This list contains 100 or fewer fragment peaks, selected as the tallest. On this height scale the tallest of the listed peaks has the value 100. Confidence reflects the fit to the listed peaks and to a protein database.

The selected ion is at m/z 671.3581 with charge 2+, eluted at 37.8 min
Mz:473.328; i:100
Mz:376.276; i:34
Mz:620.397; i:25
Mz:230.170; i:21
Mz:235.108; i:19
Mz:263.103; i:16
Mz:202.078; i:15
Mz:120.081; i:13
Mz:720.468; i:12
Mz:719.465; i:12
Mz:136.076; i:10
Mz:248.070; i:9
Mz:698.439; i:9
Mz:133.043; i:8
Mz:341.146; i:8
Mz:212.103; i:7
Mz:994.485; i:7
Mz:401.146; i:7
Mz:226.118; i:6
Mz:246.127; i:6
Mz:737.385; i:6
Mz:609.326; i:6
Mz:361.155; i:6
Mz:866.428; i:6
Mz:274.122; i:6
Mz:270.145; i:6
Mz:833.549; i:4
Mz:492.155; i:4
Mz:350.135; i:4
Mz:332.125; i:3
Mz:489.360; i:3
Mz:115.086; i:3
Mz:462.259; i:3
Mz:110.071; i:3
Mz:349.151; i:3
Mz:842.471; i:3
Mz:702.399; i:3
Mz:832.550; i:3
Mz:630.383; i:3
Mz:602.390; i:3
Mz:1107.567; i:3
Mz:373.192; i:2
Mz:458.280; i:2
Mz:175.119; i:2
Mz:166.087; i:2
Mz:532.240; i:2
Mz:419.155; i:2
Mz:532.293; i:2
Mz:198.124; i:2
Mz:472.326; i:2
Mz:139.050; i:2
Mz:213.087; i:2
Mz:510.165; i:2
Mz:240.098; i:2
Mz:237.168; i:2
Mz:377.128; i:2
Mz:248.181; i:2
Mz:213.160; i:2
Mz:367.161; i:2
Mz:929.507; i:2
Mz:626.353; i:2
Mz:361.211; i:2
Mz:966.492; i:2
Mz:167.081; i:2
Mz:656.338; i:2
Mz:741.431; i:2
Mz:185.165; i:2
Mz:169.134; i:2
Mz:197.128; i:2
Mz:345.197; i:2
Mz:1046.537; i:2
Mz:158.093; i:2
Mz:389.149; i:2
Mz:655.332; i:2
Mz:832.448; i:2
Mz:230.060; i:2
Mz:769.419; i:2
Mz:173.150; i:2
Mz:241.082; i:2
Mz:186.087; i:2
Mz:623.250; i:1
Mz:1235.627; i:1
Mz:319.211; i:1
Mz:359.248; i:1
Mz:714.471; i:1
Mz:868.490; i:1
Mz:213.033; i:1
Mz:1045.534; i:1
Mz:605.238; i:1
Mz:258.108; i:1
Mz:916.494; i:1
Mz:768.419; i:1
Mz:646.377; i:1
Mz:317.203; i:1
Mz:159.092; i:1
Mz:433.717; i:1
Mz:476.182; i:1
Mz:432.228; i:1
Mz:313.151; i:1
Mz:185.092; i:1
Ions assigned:
m/z 376.276: y1+
m/z 473.328: y2+
m/z 620.397: y3+
m/z 719.465: y4+
m/z 832.550: y5+
m/z 263.103: b2+
m/z 350.135: b3+
m/z 510.165: b4+
m/z 623.250: b5+
m/z 359.248: y1-NH3+
m/z 602.390: y3-H2O+
m/z 332.125: b3-H2O+
m/z 492.155: b4-H2O+
m/z 605.238: b5-H2O+
m/z 235.108: a2+
m/z 185.165: internal LV-CO
m/z 213.160: internal LV
m/z 230.060: internal SC[Carbamidomethyl]-H2O
m/z 246.127: internal C[Carbamidomethyl]L-CO
m/z 248.070: internal SC[Carbamidomethyl]
m/z 274.122: internal C[Carbamidomethyl]L
m/z 361.155: internal SC[Carbamidomethyl]L
m/z 373.192: internal C[Carbamidomethyl]LV
m/z 120.081: imm(F)
m/z 133.043: imm(C(cam))
m/z 230.170: intact tag
Putative peptide: DFSC[Carbamidomethyl]LVFPK[TMT6plex]
How sure: secure
Intensity explained: 58%
Bond coverage: 7 of 8
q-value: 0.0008
Neutral mass: 1340.702 Da

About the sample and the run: Material from Chryseobacterium sp. P567 was analysed. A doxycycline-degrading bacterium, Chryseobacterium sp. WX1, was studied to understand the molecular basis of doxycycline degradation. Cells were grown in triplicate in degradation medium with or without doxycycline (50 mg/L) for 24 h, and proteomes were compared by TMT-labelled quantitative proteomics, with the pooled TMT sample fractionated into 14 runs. The peptides come from proteins digested with trypsin. Recorded with HCD fragmentation (instrument: Orbitrap Exploris 480).